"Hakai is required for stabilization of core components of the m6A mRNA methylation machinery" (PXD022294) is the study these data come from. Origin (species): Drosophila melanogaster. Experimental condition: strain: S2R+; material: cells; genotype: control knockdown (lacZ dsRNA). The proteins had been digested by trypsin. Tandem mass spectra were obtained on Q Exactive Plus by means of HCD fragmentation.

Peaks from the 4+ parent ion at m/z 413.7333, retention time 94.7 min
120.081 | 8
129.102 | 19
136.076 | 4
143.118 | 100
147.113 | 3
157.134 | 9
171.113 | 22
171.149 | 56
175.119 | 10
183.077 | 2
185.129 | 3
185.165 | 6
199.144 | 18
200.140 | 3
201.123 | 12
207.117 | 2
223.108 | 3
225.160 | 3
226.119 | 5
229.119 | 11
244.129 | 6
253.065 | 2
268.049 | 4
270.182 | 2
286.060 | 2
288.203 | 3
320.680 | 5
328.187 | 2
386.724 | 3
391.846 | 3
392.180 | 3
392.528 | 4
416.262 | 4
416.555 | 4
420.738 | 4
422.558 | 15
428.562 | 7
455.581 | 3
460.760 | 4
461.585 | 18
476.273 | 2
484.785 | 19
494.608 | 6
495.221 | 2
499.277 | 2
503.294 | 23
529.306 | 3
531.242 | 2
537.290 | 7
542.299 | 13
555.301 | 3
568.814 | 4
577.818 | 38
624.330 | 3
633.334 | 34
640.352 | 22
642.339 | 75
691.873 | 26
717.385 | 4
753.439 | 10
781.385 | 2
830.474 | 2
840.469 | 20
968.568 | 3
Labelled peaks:
mz,ion
175.119,y1
288.203,y2
416.262,y3
503.294,y4
640.352,y5
320.680,y5 2+
753.439,y6
840.469,y7
420.738,y7 2+
968.568,y8
484.785,y8 2+
542.299,y9 2+
577.818,y10 2+
642.339,y11 2+
428.562,y11 3+
691.873,y12 2+
461.585,y12 3+
494.608,y13 3+
171.113,b2
270.182,b3
455.581,b13 3+
476.273,y8-NH3 2+
568.814,y10-H2O 2+
633.334,y11-H2O 2+
143.118,a2
171.149,int. VV-CO
199.144,int. VV
201.123,int. SI
229.119,int. VE
244.129,int. DK
328.187,int. VVE
Potential peptides:
* GLVVEADKSIHSQLR [high, 99%]
Mods: none
Monoisotopic mass: 1650.9053 Da
Matched intensity: 80%
Cleavages seen: 13 of 14
Source protein: Dynein heavy chain, cytoplasmic (Dhc64C, P37276)
Organism: Drosophila melanogaster
Residues the ladder does not order: G1-L2